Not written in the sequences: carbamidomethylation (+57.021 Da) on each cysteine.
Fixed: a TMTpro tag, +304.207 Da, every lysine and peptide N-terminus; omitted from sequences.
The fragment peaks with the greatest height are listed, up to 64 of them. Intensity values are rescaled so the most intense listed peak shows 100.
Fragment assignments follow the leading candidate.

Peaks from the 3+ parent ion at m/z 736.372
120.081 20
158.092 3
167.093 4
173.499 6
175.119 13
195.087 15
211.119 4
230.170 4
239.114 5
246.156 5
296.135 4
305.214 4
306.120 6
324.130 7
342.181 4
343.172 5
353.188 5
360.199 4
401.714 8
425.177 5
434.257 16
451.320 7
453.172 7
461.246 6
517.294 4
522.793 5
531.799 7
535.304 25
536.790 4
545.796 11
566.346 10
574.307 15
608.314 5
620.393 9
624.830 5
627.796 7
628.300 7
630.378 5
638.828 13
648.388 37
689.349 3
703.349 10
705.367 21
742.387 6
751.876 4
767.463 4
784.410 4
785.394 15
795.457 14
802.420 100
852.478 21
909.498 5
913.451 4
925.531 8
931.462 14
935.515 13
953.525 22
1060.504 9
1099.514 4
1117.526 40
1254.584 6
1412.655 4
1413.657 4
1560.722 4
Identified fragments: 175.119 is y1; 246.156 is y2; 360.199 is y3; 461.246 is y4; 608.314 is y5; 705.367 is y6; 353.188 is y6(2+); 802.420 is y7; 401.714 is y7(2+); 931.462 is y8; 1060.504 is y9; 1117.526 is y10; 1254.584 is y11; 627.796 is y11(2+); 1412.655 is y13; 434.257 is b1; 535.304 is b2; 648.388 is b3; 795.457 is b4; 852.478 is b5; 953.525 is b6; 545.796 is b7(2+); 574.307 is b8(2+); 638.828 is b9(2+); 703.349 is b10(2+); 751.876 is b11(2+); 158.092 is y1-NH3; 343.172 is y3-NH3; 784.410 is y7-H2O; 785.394 is y7-NH3; 913.451 is y8-H2O; 1099.514 is y10-H2O; 517.294 is b2-H2O; 630.378 is b3-H2O; 935.515 is b6-H2O; 536.790 is b7-H2O(2+); 620.393 is a3; 767.463 is a4; 925.531 is a6; 167.093 is HG-CO internal; 195.087 is HG internal; 211.119 is TH-CO internal; 239.114 is TH internal; 296.135 is GTH internal; 306.120 is HGE-H2O internal; 324.130 is HGE internal; 342.181 is PPF internal; 425.177 is THGE internal; 453.172 is HGEE internal; 120.081 is immonium F; 305.214 is whole tag; 628.300 is y11(2+)+i; 1413.657 is y13+i
Match: ETLFGTHGEEPPFTNAR
Certainty: 99%
Modifications: only the fixed ones
Share of listed intensity explained: 91%
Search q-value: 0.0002
Protein match: Tissue factor (F3, P42533)
Protein positions: 115-131
Residues the ladder does not order: none

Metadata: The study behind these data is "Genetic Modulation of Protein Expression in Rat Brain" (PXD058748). Sample: Rattus norvegicus. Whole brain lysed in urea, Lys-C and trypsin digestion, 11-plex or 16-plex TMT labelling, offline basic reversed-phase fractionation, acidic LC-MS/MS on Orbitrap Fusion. Conditions of this sample: material: whole brain. The proteins were cleaved with trypsin. The mass spectrometer used was Orbitrap Fusion, with HCD as the fragmentation method.